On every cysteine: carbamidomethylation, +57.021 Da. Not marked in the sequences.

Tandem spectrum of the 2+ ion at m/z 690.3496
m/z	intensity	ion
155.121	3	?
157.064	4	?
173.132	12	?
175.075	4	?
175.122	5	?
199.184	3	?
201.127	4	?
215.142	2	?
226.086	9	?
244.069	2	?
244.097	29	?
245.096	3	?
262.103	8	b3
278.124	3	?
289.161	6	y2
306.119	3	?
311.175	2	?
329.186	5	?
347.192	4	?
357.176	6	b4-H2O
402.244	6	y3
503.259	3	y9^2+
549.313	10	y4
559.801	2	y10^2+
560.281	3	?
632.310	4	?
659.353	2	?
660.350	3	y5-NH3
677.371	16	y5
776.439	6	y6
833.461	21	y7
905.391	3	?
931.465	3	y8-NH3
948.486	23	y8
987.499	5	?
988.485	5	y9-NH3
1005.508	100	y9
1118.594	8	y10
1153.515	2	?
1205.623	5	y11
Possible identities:
#1 SSSIGN(deam)GVQFLNR - confident, 99%
Modifications: deamidation on N6; Elemental formula: C58H94N18O21; Monoisotopic mass: 1378.6841 Da; Error: +0.4 ppm; Intensity explained: 67%; Cleavages seen: 10 of 12; Neutral mass: 1378.685 Da

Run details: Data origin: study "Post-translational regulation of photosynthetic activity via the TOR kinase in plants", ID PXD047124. Material from Nicotiana benthamiana was analysed. The sample: material: leaf; treatment: biotin labelling; extract: streptavidin enrichment of biotinylated proteins. The digest was prepared with trypsin. Setup: Q Exactive, HCD.